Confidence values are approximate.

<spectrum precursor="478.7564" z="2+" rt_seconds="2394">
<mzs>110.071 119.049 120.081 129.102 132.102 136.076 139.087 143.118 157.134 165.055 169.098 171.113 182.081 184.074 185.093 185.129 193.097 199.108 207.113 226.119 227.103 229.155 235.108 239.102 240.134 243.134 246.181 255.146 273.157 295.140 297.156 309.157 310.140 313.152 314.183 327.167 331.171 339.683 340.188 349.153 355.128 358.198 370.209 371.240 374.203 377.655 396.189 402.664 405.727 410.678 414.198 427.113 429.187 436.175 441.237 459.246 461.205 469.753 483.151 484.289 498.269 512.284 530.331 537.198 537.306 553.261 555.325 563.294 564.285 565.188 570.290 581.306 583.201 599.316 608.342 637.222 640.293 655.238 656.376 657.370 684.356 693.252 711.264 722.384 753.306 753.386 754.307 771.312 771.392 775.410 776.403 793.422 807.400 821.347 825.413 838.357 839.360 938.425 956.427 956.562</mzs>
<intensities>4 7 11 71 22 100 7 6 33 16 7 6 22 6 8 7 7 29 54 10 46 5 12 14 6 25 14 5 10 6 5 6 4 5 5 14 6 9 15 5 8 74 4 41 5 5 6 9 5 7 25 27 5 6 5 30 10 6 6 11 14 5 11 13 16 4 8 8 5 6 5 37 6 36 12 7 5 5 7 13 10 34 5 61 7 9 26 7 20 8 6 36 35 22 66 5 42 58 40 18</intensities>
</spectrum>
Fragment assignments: {"y1+": 132.102, "b2-NH3+": 169.098, "y2-H2O+": 243.134, "b3-H2O+": 255.146, "b3+": 273.157, "int(SPQ-H2O)": 295.140, "int(PQT-H2O)": 309.157, "int(SPQ)": 313.152, "int(PQT)": 327.167, "b7-H2O++": 339.683, "y3-H2O+": 340.188, "y3+": 358.198, "b4+": 370.209, "int(SPQT)": 414.198, "y4-H2O+": 441.237, "y4+": 459.246, "p-H2O++": 469.753, "b5+": 498.269, "int(PQTPE)": 553.261, "b6-H2O+": 581.306, "b6+": 599.316, "y6+": 684.356, "y7-H2O+": 753.386, "y7+": 771.392, "b8-H2O+": 807.400, "b8+": 825.413}
Rank 1: GKSPQTPEL
Est. probability: 99%
Next best: none close
Calculated monoisotopic mass: 955.4975 Da
Intensity explained: 30%
Bond coverage: 6 of 8
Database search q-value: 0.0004
Residues the ladder does not order: G1-K2, P7-E8
Another precursor seems to contribute: YANAKGIGY [z=2] - y1+ 182.081, b2+ 235.108, y2+ 239.102, b3+ 349.153, y5+ 537.306, y6+ 608.342, y7+ 722.384, b8+ 775.410, y8+ 793.422

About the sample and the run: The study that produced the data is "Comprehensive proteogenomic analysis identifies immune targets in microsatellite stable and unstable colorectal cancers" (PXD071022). The sample comes from Homo sapiens. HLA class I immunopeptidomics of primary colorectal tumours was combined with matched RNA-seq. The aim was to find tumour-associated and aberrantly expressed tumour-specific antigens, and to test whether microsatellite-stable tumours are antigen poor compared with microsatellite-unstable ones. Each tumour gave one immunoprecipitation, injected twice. Sample conditions: material: primary tumor tissue (colon); clinical group: colorectal adenocarcinoma; extract: HLA class I peptides (W6/32 immunoprecipitation). A protease was not used on the sample before the peptides were measured. Run on Orbitrap Ascend.